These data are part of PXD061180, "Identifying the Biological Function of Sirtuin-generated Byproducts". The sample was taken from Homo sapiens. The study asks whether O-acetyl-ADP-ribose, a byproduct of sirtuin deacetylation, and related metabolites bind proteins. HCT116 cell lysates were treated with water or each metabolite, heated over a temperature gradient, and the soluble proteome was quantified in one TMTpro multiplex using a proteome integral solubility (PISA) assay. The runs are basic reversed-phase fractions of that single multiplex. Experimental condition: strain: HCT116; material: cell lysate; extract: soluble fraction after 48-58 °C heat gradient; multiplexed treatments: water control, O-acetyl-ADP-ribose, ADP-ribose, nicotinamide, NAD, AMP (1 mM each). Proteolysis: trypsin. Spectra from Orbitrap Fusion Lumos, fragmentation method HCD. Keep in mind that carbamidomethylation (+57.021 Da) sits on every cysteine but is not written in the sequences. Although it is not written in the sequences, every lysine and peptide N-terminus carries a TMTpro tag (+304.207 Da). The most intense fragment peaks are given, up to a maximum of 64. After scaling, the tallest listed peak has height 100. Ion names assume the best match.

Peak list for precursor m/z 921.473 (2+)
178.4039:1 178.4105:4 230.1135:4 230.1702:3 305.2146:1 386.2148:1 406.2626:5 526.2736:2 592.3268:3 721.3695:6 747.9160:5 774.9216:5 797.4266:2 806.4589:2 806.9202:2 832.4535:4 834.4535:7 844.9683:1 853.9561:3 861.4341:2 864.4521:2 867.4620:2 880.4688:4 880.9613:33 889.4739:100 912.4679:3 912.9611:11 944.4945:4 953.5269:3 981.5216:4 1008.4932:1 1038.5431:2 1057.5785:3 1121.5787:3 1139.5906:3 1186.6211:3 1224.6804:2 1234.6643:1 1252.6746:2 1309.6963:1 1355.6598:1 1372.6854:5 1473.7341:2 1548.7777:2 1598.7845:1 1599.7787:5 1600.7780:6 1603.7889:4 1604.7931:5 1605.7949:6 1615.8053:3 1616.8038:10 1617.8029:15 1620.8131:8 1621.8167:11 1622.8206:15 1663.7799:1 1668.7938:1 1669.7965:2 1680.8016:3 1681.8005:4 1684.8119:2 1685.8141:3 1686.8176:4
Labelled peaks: 889.4739 = parent-CH4SO(2+); 912.9611 = parent-NH3(2+); 834.4535 = b5; 721.3695 = b4; 1372.6854 = y13-CH4SO; 406.2626 = b1; 230.1135 = y2; 981.5216 = b6; 944.4945 = y9-CH4SO; 592.3268 = b3; 1057.5785 = y10-CH4SO; 953.5269 = a6; 1139.5906 = b8; 1186.6211 = y11-CH4SO; 912.4679 = parent-H2O(2+); 1121.5787 = y10; 1224.6804 = a9; 797.4266 = y8-CH4SO; 806.4589 = a5; 1038.5431 = b7; 1252.6746 = b9; 526.2736 = y5-CH4SO; 806.9202 = b12(2+); 1309.6963 = b10; 305.2146 = intact tag; 1234.6643 = b9-H2O; 386.2148 = y3; 1008.4932 = y9
ID: TGEEIFGTIGM[+15.9949]RPN
Confidence: confident
Molecular formula: C73[13C]7H129N19[15N]2O26S
Monoisotopic mass: 1840.9314 Da
Matched intensity: 50%
Bond coverage: 11 of 13
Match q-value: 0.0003
Measured neutral mass: 1840.931 Da
Termini: one end was not made by the enzyme